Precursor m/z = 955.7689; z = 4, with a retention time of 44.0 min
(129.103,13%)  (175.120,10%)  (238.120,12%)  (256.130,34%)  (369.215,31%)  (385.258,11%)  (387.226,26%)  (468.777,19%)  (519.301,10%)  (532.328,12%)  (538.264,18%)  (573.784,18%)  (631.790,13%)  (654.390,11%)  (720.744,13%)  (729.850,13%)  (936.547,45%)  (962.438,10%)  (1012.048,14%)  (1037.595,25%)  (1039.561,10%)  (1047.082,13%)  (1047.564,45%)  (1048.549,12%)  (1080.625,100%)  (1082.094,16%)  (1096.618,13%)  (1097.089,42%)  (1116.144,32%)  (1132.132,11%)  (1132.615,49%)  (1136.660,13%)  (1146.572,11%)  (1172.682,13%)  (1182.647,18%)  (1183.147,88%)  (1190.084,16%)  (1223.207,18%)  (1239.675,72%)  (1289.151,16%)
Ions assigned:
y1: 175.120
b11++: 631.790
y18+++: 720.744
b13-H2O++: 729.850
y18++: 1080.625
y19++: 1116.144
y20++: 1172.682
y21++: 1223.207
Peptide candidates:
#1 VYDQNKQEAGEITLAPEVFEVEVRPEILHLVVR: 60%
Likely also present: ATTILTAVADDVKAEDIVTPGHIFPLR (3+, m/z 955.19): y3 385.258, b4 387.226, y4 532.328, y8 936.547, y9 1037.595, y10 1136.660

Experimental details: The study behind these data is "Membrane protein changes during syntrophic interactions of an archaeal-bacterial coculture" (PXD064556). Organisms in this study: Nitratidesulfovibrio vulgaris str. Hildenborough and Methanococcus maripaludis S2. Recorded for this sample: material: whole cells; medium: CCMA medium, anaerobic, 37 °C; time: stationary phase. Protein digestion was performed with trypsin. Fragmentation was carried out by HCD, with Orbitrap Exploris 480 as the instrument.